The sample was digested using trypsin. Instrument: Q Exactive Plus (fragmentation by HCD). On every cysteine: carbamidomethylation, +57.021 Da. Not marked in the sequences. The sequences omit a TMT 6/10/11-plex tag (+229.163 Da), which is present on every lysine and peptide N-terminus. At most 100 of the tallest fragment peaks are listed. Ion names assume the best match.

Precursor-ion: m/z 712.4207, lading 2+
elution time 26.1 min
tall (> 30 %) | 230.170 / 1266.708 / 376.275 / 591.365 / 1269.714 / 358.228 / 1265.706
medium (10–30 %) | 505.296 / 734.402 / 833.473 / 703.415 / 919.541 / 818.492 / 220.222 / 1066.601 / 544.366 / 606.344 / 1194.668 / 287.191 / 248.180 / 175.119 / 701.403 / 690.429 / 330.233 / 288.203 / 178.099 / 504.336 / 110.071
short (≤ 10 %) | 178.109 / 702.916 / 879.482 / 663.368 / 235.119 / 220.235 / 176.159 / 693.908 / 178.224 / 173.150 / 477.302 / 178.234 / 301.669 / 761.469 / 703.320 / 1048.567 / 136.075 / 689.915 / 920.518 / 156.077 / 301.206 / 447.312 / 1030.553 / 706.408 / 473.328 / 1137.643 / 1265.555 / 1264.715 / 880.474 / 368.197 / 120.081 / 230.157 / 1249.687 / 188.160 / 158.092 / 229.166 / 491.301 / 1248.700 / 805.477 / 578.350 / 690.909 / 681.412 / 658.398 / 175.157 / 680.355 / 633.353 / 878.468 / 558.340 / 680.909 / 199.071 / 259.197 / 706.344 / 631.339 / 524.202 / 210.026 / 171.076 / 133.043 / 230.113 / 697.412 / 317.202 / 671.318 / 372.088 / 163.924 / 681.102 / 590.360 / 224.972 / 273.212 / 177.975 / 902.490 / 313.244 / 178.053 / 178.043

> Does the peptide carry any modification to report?
No, none to report.

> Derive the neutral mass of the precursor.
With 1.00728 as the proton mass, (m/z − 1.00728) × 2 = 1422.827 Da.

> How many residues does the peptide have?
The peptide has 10 residues.

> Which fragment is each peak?
y1+ 376.28, y2+ 504.34, y3+ 591.37, y4+ 690.43, y5+ 761.47, y6+ 818.49, y7+ 919.54, y8+ 1066.60, y9+ 1137.64, b1+ 287.19, b2+ 358.23, b3+ 505.30, b4+ 606.34, b5+ 663.37, b6+ 734.40, b7+ 833.47, b9+ 1048.57, b8-H2O+ 902.49, b9-H2O+ 1030.55, a1+ 259.20, a2+ 330.23, a3+ 477.30, a4+ 578.35, a6+ 706.41, a7+ 805.48, parent-H2O++ 703.42, internal TGA 230.11, imm. F 120.08, whole tag 230.17

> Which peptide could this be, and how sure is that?
GAFTGAVSQK
Confidence in the match: 0.99
Could also be: -

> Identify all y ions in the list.
y1, y2, y3, y4, y5, y6, y7, y8 and y9.

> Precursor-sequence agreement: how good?
Calc. m/z 712.4191, error +2.2 ppm.

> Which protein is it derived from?
HAMP domain-containing protein (DQK91_13425, A0A6P1ZG45), residues 201 to 210.

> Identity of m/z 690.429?
The ion at m/z 690.429 is y4+, corresponding to the last 4 residues (VSQK), charge 1+.